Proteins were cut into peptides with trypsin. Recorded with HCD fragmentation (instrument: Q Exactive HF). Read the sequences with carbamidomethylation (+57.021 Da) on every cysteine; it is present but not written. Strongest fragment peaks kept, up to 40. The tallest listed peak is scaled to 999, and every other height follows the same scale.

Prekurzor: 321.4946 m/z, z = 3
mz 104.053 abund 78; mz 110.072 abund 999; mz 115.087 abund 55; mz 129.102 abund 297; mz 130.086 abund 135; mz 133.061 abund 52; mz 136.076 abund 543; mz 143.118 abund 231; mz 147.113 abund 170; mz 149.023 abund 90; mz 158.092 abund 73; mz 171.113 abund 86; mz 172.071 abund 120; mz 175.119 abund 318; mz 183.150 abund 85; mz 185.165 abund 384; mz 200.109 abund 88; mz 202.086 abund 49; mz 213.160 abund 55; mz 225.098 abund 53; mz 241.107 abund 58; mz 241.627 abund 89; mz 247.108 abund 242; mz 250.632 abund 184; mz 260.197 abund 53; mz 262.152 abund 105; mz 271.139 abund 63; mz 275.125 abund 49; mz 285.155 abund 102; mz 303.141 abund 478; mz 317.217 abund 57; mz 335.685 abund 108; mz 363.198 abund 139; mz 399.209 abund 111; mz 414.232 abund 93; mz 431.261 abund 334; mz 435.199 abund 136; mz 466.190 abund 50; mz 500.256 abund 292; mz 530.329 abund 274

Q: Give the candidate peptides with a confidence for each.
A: {"EYGLTHSR": 0.99}

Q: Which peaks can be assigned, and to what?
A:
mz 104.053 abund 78 unassigned; mz 110.072 abund 999 imm. H; mz 115.087 abund 55 unassigned; mz 129.102 abund 297 unassigned; mz 130.086 abund 135 unassigned; mz 133.061 abund 52 unassigned; mz 136.076 abund 543 imm. Y; mz 143.118 abund 231 int GL-CO; mz 147.113 abund 170 unassigned; mz 149.023 abund 90 unassigned; mz 158.092 abund 73 y1-NH3+; mz 171.113 abund 86 int GL; mz 172.071 abund 120 unassigned; mz 175.119 abund 318 y1+; mz 183.150 abund 85 unassigned; mz 185.165 abund 384 unassigned; mz 200.109 abund 88 y3++; mz 202.086 abund 49 unassigned; mz 213.160 abund 55 unassigned; mz 225.098 abund 53 int HS; mz 241.107 abund 58 unassigned; mz 241.627 abund 89 y4-H2O++; mz 247.108 abund 242 unassigned; mz 250.632 abund 184 y4++; mz 260.197 abund 53 unassigned; mz 262.152 abund 105 y2+; mz 271.139 abund 63 unassigned; mz 275.125 abund 49 unassigned; mz 285.155 abund 102 unassigned; mz 303.141 abund 478 unassigned; mz 317.217 abund 57 unassigned; mz 335.685 abund 108 y6++; mz 363.198 abund 139 unassigned; mz 399.209 abund 111 y3+; mz 414.232 abund 93 unassigned; mz 431.261 abund 334 unassigned; mz 435.199 abund 136 unassigned; mz 466.190 abund 50 unassigned; mz 500.256 abund 292 y4+; mz 530.329 abund 274 unassigned

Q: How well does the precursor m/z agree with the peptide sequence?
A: Referenced to the computed m/z of 321.4945, the error is +0.2 ppm.

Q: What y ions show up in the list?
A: y1, y2, y3, y4 and y6.